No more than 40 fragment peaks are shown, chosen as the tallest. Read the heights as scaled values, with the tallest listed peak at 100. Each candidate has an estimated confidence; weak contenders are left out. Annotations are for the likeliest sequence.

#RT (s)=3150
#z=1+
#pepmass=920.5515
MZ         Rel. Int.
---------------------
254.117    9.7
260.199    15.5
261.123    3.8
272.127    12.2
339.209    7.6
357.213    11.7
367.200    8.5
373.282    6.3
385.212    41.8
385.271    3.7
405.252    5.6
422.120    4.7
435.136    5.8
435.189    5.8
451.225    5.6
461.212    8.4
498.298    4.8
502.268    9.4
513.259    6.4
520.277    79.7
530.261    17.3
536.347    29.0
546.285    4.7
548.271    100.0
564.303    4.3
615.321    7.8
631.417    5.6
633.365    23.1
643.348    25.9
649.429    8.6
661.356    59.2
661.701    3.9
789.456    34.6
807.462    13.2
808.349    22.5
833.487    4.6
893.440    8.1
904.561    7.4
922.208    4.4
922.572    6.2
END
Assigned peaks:
y_2: 260.20
b_3: 272.13
a_4: 357.21
b_4-18: 367.20
y_3: 373.28
b_4: 385.21
int. YLK: 405.25
int. SSLY: 451.23
a_5: 520.28
b_5-18: 530.26
y_4: 536.35
b_5: 548.27
a_6: 633.37
b_6-18: 643.35
y_5: 649.43
b_6: 661.36
b_7: 789.46
Call: PSSLYLKI
ID confidence: 0.99
Next best: none
Mods: none | Elemental formula: C44H73N9O12 | Matched intensity: 75% | Bond coverage: 5 of 7 | Source protein: Sodium-coupled neutral amino acid symporter 1 (SLC38A1, Q9H2H9) | Residues: 434-441

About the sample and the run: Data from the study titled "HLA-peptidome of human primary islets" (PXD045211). This sample is of Homo sapiens origin. Sample conditions: material: pancreatic islets; clinical group: non-diabetic donor; treatment: none (untreated); extract: HLA class I-bound peptides (W6/32 immunoprecipitation). The workflow contained no protease digestion step. The mass spectrometer was timsTOF SCP.